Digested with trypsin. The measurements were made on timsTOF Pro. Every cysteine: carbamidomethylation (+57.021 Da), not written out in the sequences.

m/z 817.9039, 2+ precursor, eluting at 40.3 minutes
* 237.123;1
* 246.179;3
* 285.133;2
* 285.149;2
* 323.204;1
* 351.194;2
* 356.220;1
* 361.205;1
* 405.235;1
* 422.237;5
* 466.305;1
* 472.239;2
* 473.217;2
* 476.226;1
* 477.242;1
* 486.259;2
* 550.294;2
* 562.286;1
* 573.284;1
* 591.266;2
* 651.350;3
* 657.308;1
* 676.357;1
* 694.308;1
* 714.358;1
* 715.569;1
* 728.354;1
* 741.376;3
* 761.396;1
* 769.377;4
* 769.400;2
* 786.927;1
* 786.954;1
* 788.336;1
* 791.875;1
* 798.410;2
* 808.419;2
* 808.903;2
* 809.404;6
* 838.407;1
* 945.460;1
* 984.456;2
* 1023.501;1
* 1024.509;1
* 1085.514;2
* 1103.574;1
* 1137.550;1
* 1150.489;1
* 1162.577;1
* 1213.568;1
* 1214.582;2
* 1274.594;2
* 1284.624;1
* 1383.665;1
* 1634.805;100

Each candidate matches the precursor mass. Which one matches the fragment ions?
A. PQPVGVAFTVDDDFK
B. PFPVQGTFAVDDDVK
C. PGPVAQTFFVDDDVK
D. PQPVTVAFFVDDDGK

Result: C, PGPVAQTFFVDDDVK.

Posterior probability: 99%
Interpreted peaks: y2 (246.179), a4 (323.204), b4 (351.194), y3 (361.205), b5 (422.237), y4 (476.226), b6 (550.294), y5 (591.266), b7 (651.350), y14^2 (769.377), b8 (798.410), precursor-18^2 (808.903), precursor-17^2 (809.404), b9 (945.460), y8 (984.456), y9 (1085.514), y10 (1213.568), y10+i (1214.582), b12 (1274.594), y11 (1284.624), y12 (1383.665), precursor (1634.805)